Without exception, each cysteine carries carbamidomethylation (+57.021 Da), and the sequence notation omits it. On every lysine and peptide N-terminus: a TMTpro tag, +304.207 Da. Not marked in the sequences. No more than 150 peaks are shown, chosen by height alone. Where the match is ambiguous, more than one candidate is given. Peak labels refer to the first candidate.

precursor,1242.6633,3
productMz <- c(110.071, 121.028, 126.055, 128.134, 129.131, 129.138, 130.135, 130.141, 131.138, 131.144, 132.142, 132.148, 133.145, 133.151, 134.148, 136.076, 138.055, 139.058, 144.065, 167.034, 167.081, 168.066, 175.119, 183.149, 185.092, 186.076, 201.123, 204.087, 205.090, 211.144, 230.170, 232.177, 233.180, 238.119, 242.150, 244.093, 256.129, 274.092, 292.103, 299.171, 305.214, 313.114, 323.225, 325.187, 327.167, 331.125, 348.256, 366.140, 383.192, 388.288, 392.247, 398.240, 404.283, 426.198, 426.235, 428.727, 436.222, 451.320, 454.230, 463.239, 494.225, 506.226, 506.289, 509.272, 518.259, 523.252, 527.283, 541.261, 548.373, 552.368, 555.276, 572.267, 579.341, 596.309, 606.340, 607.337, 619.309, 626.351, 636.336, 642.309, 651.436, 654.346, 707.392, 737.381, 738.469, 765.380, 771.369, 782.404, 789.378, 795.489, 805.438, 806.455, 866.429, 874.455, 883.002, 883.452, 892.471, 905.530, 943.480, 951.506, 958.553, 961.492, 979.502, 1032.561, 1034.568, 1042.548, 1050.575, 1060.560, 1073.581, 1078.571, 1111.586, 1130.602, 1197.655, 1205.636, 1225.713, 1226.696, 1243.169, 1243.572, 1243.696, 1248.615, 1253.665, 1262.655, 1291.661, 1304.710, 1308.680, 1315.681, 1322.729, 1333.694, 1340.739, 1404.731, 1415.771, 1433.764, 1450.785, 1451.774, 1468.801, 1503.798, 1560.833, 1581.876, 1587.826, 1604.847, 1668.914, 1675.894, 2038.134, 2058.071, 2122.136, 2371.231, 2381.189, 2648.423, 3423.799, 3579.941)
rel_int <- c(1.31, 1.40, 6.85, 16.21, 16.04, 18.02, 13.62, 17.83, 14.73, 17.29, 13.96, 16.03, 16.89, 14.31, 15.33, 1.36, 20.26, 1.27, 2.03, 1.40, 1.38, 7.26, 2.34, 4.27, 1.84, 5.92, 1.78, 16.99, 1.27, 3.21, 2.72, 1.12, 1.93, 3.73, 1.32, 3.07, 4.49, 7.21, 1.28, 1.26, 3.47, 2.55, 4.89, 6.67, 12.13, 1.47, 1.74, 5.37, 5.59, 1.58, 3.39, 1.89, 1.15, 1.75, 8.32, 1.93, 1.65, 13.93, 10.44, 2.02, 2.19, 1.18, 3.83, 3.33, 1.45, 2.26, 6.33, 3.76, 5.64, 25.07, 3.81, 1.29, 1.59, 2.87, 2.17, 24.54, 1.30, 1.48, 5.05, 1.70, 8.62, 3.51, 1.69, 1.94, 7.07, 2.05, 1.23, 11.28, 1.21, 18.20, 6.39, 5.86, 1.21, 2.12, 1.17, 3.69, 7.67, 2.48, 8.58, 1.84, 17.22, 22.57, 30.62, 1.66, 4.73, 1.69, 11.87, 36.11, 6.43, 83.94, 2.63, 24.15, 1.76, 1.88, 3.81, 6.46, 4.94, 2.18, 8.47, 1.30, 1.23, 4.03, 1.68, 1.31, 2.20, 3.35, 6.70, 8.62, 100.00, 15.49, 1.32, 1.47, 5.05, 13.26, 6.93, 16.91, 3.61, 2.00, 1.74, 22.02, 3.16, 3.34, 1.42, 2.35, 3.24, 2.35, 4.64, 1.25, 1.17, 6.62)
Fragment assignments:
  128.134 reporter ion
  129.131 reporter ion
  129.138 reporter ion
  130.135 reporter ion
  130.141 reporter ion
  131.138 reporter ion
  131.144 reporter ion
  132.142 reporter ion
  132.148 reporter ion
  133.145 reporter ion
  133.151 reporter ion
  134.148 reporter ion
  136.076 immonium Y
  167.081 int. PS-H2O
  183.149 int. PL-CO
  185.092 int. PS
  201.123 int. VT
  211.144 int. PL
  238.119 int. PSA-H2O
  242.150 int. LQ
  244.093 int. NE
  256.129 int. PSA
  305.214 whole tag
  313.114 int. NES-H2O
  325.187 int. PLN
  327.167 int. PSAA
  331.125 int. NES
  383.192 int. PLGD
  392.247 b1
  426.235 int. TPLN
  451.320 y1
  454.230 int. PLNE
  506.289 b2
  527.283 int. PSAAVT
  541.261 int. PLNES
  552.368 y2
  579.341 a3
  607.337 b3
  651.436 y3
  654.346 int. PLNESL
  738.469 y4
  795.489 y5
  805.438 b5
  874.455 b6-H2O
  892.471 b6
  951.506 a7
  958.553 y6
  961.492 b7-H2O
  979.502 b7
  1050.575 a8
  1060.560 b8-H2O
  1073.581 y7
  1078.571 b8
  1130.602 y8
  1262.655 b10
  1315.681 b11-H2O
  1322.729 y10-H2O
  1333.694 b11
  1340.739 y10
  1404.731 b12
  1450.785 y11-H2O
  1451.774 y11-NH3
  1468.801 y11
  1503.798 b13
  1581.876 y12
  1587.826 b14-NH3
  1604.847 b14
  1668.914 y13
  2058.071 b18
  2122.136 y17
  2648.423 y23
Peptide candidates:
* SNTPTSSVPSAAVTPLNESLQPLGDYGSVTK (confidence 99%)
Formula: C150[13C]14H267N37[15N]4O56 | Precursor error: +0.7 ppm | Intensity explained: 77% | Order not shown by the fragments: P4-T5, P9-S10, P15-E18, P22-L23

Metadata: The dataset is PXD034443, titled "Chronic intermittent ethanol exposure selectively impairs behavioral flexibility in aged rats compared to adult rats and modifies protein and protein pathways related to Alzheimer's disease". Taxonomy: Rattus norvegicus. Hippocampus homogenized in 8 M urea/HEPES by sonication, reduced with TCEP, alkylated with iodoacetamide, trypsin digested; TMTpro labelled, fractionated, phosphopeptides enriched for phospho runs; analysed on Q Exactive HF. The sample: material: hippocampus; time: aged (70 weeks old at start); tmt mix: ethanol gavage and water gavage rats; fraction: 1. The peptides result from digestion with trypsin. Run on Q Exactive HF.